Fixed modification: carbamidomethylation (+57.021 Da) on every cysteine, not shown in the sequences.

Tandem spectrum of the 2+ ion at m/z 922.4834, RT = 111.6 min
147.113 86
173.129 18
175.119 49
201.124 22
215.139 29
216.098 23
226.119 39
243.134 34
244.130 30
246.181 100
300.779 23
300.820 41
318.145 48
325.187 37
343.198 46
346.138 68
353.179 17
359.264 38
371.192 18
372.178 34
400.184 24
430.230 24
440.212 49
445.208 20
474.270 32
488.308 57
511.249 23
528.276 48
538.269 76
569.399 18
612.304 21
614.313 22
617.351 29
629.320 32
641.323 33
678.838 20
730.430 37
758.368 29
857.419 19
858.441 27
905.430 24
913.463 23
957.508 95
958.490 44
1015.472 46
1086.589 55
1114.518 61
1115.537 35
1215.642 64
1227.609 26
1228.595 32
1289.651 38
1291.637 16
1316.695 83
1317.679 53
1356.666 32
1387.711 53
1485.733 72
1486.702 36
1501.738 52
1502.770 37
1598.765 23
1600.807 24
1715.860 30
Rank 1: KDVNATEEQVLEEIVK
Certainty: near certain, 99%
Mods: none | Calculated mass: 1842.9575 Da | Explained intensity: 58% | Bond coverage: 14 of 15 | Protein match: Acyl-CoA synthetase short-chain family member 3, mitochondrial (Acss3, A0A0G2K047) | Protein positions: 602-617 | Neutral mass: 1842.952 Da | Order taken from the database: E8-Q9
Fragment annotation:
m/z 246.181: y2
m/z 147.113: y1
m/z 1316.695: y11
m/z 1485.733: b13
m/z 1215.642: y10
m/z 1114.518: b10
m/z 488.308: y4
m/z 1086.589: y9
m/z 1387.711: y12
m/z 440.212: b4-NH3
m/z 528.276: b5
m/z 1015.472: b9
m/z 343.198: b3
m/z 226.119: b2-H2O
m/z 359.264: y3
m/z 325.187: b3-H2O
m/z 730.430: y6
m/z 372.178: internal LEE
m/z 243.134: internal LE
m/z 1356.666: b12
m/z 629.320: b6
m/z 244.130: b2
m/z 1715.860: y15
m/z 617.351: y5
m/z 758.368: b7
m/z 215.139: internal LE-CO
m/z 858.441: y15(2+)
m/z 1227.609: b11
m/z 400.184: internal DVNA
m/z 511.249: b5-NH3
m/z 913.463: precursor-H2O(2+)
m/z 1598.765: b14
m/z 614.313: b11(2+)
m/z 612.304: b6-NH3
m/z 678.838: b12(2+)

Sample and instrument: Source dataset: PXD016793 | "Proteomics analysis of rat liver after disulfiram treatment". The sample derives from Rattus norvegicus. The sample: strain: Sprague-Dawley; material: liver; treatment: disulfiram; dose: 100 mg/kg body weight; medium: standard diet; time: 12 weeks. The proteins were cleaved with trypsin. Instrument: Q Exactive, HCD.